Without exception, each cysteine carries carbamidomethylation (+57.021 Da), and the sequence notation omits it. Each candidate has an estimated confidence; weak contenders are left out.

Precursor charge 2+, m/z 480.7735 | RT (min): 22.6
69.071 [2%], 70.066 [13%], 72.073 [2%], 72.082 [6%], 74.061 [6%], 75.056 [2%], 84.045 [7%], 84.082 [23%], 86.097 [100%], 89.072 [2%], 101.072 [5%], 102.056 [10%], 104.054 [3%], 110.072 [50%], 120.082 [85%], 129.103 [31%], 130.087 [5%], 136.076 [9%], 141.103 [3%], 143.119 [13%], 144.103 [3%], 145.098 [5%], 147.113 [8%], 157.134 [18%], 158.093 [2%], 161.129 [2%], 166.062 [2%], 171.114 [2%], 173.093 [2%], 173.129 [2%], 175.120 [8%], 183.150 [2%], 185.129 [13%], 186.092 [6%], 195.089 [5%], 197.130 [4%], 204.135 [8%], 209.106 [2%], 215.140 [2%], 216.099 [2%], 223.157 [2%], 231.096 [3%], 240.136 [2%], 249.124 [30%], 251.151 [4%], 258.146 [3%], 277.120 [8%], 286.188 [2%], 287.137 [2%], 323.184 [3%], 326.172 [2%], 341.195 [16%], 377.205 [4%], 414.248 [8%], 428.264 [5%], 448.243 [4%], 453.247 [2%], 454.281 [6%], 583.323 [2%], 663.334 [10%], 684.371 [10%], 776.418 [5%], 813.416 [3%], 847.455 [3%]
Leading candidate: LAISQATEK 0.99
PTMs: none
Error: +3.8 ppm
Cleavages seen: 6 of 8
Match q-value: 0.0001
Source protein: NADP-reducing hydrogenase subunit HndC (nuoF, Q1PW49)
Residues: 246-254
Protein's organism: Kuenenia stuttgartiensis
Observed mass: 959.532 Da
Residues whose order the peaks leave open: S4-Q5, T7-E8
Annotated peaks:
mz,ion
74.061,imm(T)
84.045,imm(E-H2O)
84.082,imm(K-NH3)
86.097,imm(L/I)
101.072,imm(Q)
102.056,imm(E)
129.103,y_1-H2O
130.087,y_1-NH3
147.113,y_1
157.134,a_2
185.129,b_2
258.146,y_2-H2O
287.137,internal-SQA
377.205,y_3
448.243,y_4
663.334,y_6
776.418,y_7
847.455,y_8

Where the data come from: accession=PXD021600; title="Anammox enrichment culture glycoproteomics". Species listed for the study: Candidatus Kuenenia stuttgartensis and Candidatus Brocadia sapporoensis. Sample details: material: enrichment culture biomass. The peptides come from proteins digested with trypsin. Instrument: Q Exactive, HCD.